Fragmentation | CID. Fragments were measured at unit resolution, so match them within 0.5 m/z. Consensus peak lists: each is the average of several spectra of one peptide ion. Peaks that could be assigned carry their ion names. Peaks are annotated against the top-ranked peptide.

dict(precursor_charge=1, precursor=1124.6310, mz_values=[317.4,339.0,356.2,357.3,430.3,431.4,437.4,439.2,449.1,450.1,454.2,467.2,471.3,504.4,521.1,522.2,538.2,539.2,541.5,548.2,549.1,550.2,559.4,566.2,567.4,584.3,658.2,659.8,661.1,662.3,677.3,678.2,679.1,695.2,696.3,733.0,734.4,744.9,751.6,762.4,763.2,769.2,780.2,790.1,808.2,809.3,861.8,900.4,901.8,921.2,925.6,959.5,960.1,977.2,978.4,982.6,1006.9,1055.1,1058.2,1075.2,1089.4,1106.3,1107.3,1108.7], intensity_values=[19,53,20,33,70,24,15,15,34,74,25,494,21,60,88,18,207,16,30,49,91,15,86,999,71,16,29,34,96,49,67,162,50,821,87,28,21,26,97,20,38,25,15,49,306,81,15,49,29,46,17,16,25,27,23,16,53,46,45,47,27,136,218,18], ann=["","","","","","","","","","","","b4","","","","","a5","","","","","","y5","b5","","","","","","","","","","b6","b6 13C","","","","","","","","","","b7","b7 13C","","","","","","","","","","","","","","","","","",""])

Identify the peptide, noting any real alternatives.
Q[Gln->pyro-Glu]LNQVEILGK
Confidence: secure

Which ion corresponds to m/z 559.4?
The ion y5 gives the peak at m/z 559.4; it corresponds to the last 5 residues (EILGK), charge 1+.

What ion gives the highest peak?
Ion: b5. m/z: 566.2. Corresponds to the first 5 residues (QLNQV), charge 1+.

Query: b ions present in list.
b4, b5, b6 and b7.

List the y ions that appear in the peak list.
y5.